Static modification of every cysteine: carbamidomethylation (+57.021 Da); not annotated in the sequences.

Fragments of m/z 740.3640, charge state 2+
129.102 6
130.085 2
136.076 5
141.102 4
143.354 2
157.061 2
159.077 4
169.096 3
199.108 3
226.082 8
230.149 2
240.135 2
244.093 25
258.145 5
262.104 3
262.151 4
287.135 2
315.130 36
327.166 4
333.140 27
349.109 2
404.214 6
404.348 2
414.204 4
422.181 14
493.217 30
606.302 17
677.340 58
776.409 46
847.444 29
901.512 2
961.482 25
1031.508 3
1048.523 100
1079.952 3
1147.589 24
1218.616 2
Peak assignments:
- 262.151: y2
- 422.181: y3
- 493.217: y4
- 606.302: y5
- 677.340: y6
- 776.409: y7
- 847.444: y8
- 961.482: y9
- 1048.523: y10
- 1147.589: y11
- 1218.616: y12
- 262.104: b3
- 333.140: b4
- 157.061: b2-H2O
- 244.093: b3-H2O
- 315.130: b4-H2O
- 159.077: internal SA
- 240.135: internal SAV-H2O
- 258.145: internal SAV
Candidate: SSSAVSNAVALACSR
Posterior probability: 99%
Alternatives: none found
Calculated monoisotopic mass: 1478.7147 Da
Error: -0.9 ppm
Share of listed intensity explained: 88%
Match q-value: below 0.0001
Order not shown by the fragments: S14-R15

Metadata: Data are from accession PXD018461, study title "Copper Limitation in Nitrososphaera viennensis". The biological source of the sample is Nitrososphaera viennensis EN76. Sample details: strain: EN76; material: cells; treatment: copper limitation (TETA chelator); time: 13 days; extract: TRIzol protein extract. Protein cleavage by trypsin. Note that the instrument was Q Exactive Plus. Fragment m/z values are singly charged equivalents where a charge could be assigned, and as recorded otherwise.